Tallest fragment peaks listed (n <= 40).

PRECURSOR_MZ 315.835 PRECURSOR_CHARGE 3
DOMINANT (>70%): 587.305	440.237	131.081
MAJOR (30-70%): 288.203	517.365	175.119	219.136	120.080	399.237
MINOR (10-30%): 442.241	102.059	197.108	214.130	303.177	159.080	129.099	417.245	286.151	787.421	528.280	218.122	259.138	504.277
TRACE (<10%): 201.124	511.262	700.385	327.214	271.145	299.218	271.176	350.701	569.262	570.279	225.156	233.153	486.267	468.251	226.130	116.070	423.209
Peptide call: SASLFHQR (prob. 99%)
PTMs: none
Chemical formula: C41H64N14O12
Theoretical neutral mass: 944.4828 Da
Matched intensity: 47%
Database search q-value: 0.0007
Measured neutral mass: 944.483 Da
Matched peaks: 120.080 imm(F), 131.081 a2, 175.119 y1, 201.124 internal SL, 286.151 y2-17, 303.177 y2, 350.701 y5(2+), 423.209 y3-17, 440.237 y3, 570.279 y4-17, 587.305 y4, 700.385 y5, 787.421 y6

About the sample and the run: The digesting enzyme was trypsin.